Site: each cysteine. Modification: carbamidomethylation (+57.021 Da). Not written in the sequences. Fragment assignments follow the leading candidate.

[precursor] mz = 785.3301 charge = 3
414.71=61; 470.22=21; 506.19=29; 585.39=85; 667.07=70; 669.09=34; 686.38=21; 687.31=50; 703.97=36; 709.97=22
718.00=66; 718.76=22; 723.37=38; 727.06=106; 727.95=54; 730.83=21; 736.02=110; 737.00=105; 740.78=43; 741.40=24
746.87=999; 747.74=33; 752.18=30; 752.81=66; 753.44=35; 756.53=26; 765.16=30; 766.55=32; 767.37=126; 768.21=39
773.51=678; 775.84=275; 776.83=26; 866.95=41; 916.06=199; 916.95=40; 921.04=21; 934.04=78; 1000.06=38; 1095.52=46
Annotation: {"916.06": "y15(2+)", "585.39": "y5 or y10(2+)", "866.95": "y15-H3PO4(2+)", "723.37": "y6-H2O", "1000.06": "y17(2+)", "506.19": "b5-H2O", "741.40": "y6", "470.22": "y4"}
Candidate: EPEPAPPYHS[+79.9663]PEDSRDHADK
Confidence: good, 90%
Other candidates: none
Theoretical neutral mass: 2352.9648 Da; Precursor error: +1.5 ppm; Cleavages seen: 4 of 19; Organism: Mus musculus; Residues the ladder does not order: E1-E3, P4-A5, P6-S14, R15-D16, H17-K20

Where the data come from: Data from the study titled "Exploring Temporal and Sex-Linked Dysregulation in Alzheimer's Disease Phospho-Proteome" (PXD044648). Sample from Mus musculus. The proteins underwent trypsin digestion. Tandem mass spectra were obtained on LTQ Orbitrap Elite by means of CID fragmentation. Fragment tolerance: 0.5 m/z.